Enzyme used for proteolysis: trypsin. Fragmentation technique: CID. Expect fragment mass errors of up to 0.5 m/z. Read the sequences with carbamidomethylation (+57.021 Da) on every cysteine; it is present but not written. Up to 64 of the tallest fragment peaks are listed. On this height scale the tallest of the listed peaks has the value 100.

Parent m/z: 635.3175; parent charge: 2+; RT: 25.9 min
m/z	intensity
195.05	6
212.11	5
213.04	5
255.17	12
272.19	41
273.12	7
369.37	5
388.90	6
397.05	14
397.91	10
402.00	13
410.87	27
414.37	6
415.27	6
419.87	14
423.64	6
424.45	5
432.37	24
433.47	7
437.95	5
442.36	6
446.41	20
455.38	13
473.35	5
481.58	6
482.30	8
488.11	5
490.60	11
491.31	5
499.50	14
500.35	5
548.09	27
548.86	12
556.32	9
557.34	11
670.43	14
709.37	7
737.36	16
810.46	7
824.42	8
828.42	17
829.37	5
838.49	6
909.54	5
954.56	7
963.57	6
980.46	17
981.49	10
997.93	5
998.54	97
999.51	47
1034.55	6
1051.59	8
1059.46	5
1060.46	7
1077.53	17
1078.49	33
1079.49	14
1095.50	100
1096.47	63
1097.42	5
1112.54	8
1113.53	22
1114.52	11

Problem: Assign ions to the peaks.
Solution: 432.37 [y4], 670.43 [y6 +HT], 828.42 [y8 +GT], 998.54 [y10 +GI], 1113.53 [y11 +D], 557.34 [y11^2], 272.19 [b2 +RD], 442.36 [b4 +GI], 737.36 [b7 +GTH], 838.49 [b8 +T], 419.87 [b8^2], 909.54 [b9 +A], 455.38 [b9^2], 980.46 [b10 +A], 1095.50 [b11 +D], 255.17 [b2-NH3], 482.30 [b5-NH3], 963.57 [b10-NH3], 1077.53 [b11-H2O], 1078.49 [b11-NH3], 709.37 [a7], 433.47 [y4 isotope], 829.37 [y8 isotope], 999.51 [y10 isotope], 1079.49 [b11-NH3 isotope], 1096.47 [b11 isotope], 1114.52 [y11 isotope]

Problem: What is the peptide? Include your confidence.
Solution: RDGIGTHTAADR 99%